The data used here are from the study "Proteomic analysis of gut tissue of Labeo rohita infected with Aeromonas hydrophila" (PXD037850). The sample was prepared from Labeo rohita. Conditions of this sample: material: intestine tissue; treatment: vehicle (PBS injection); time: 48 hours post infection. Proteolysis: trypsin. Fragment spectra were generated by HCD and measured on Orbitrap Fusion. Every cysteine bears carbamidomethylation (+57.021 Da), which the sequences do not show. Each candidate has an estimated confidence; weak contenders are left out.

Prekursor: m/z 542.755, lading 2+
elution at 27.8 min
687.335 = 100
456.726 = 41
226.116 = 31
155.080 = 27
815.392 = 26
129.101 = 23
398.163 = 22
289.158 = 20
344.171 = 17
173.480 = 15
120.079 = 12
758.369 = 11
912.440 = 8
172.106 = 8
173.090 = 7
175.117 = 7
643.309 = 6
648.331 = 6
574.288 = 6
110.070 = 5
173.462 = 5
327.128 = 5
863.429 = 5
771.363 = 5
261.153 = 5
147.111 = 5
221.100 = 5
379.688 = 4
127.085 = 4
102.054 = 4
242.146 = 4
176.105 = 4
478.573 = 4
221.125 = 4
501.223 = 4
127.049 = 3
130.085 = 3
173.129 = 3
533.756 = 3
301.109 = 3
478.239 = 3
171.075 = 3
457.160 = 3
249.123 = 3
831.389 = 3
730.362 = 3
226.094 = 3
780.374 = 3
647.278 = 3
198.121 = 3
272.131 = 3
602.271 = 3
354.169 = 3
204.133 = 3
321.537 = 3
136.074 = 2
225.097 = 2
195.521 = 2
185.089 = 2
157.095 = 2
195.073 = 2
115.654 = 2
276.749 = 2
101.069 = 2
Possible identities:
* GDPGAP[Oxidation]GIDNR, 90%
PTMs: oxidation on P6 | Elemental formula: C43H69N15O18 | Bond coverage: 7 of 10 | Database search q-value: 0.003 | Source protein: Collagen alpha-6(VI) chain-like protein (ROHU_035255, A0A498LQS3) | Position in protein: 1842-1852 | Species: Labeo rohita | Measured neutral mass: 1083.495 Da | Order not shown by the fragments: G1-D2, G7-D9
Annotation:
  687.34 y6
  456.73 y9^2
  226.12 int(PGA)
  155.08 int(PG)
  815.39 y8
  398.16 b5
  289.16 y2
  344.17 y6^2
  758.37 y7
  912.44 y9
  175.12 y1
  574.29 y5
  327.13 b4
  379.69 y7^2
  127.09 int(PG-28)
  171.08 int(P[Oxidation]G)
  272.13 y2-17
  185.09 int(AP[Oxidation])
  157.10 int(AP[Oxidation]-28)